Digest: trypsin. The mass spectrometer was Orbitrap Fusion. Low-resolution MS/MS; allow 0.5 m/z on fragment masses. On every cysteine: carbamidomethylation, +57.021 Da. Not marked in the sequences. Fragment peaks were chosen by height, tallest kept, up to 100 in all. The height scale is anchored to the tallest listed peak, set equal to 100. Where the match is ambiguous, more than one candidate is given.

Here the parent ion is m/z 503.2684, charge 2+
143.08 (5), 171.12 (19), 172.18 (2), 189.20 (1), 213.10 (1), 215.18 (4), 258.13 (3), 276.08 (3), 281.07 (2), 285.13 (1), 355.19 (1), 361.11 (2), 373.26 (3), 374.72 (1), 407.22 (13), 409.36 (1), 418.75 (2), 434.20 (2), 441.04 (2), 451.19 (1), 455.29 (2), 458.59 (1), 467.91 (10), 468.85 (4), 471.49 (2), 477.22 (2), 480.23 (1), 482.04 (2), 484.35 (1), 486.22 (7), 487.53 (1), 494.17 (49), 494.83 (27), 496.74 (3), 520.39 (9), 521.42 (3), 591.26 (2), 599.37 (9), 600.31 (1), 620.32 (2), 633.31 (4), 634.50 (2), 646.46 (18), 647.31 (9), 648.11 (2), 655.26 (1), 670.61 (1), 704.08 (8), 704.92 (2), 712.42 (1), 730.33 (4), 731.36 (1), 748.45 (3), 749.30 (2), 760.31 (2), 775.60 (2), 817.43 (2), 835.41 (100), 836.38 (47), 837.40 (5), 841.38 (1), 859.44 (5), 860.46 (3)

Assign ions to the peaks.
276.08 y2 +EK
407.22 y3 +M
520.39 y4 +L
633.31 y5 +L
748.45 y6 +D
835.41 y7 +S
467.91 y8++ +V
171.12 b2 +AV
373.26 b4 +SD
486.22 b5 +L
599.37 b6 +L
859.44 b8 +ME
143.08 a2
494.17 parent-H2O++
521.42 y4 isotope
600.31 b6 isotope
634.50 y5 isotope
749.30 y6 isotope
836.38 y7 isotope
860.46 b8 isotope

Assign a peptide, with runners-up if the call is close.
AVSDLLMEK 0.99

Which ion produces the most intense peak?
mz=835.41; ion=y7; description=the last 7 residues (SDLLMEK), charge 1+

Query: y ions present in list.
y2, y3, y4, y5, y6, y7 and y8.

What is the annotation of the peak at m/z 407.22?
mz=407.22; ion=y3; description=the last 3 residues (MEK), charge 1+

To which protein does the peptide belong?
Aminotransferase class I/II-fold pyridoxal phosphate-dependent enzyme (B2M23_15610, A0AAC9QWJ9), residues 368 to 376; it is shared, with other genes numbering 1.